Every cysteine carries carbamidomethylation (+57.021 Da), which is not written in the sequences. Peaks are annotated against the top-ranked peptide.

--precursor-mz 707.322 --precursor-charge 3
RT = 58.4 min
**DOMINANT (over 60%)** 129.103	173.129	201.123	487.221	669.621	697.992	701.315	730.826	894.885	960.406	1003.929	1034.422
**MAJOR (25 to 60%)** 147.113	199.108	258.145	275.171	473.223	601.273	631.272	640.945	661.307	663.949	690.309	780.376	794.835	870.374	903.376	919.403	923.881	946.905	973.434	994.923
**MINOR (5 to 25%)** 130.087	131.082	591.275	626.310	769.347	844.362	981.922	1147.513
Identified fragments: 129.103 = y1-H2O; 130.087 = y1-NH3; 147.113 = y1; 173.129 = a2; 201.123 = b2; 258.145 = y2-NH3; 275.171 = y2; 487.221 = b8²⁺; 601.273 = b10²⁺; 661.307 = y5; 669.621 = y16³⁺; 701.315 = precursor-H2O³⁺; 794.835 = b13²⁺; 844.362 = y13²⁺; 894.885 = y14²⁺; 919.403 = y7; 960.406 = y15²⁺; 973.434 = b8; 994.923 = y16-H2O²⁺; 1003.929 = y16²⁺; 1034.422 = y8; 1147.513 = y9
Proposed peptide: LSMTCRSHLDEEEEQQK (prob. 0.99)
PTMs: only the fixed ones
Formula: C84H138N26O34S2
Calculated mass: 2118.9310 Da
Share of listed intensity explained: 67%
Bonds covered: 11 of 16
Protein match: Phosducin-like protein (PDCL, Q13371)
Position in protein: 91-107
Organism: Homo sapiens
Order not shown by the fragments: C5-H8, E14-Q15

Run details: The sample originates from Homo sapiens. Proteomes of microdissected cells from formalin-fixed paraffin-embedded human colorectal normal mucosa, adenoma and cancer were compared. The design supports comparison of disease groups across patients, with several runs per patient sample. Proteolytic enzyme: trypsin. For these spectra the fragmentation method was HCD.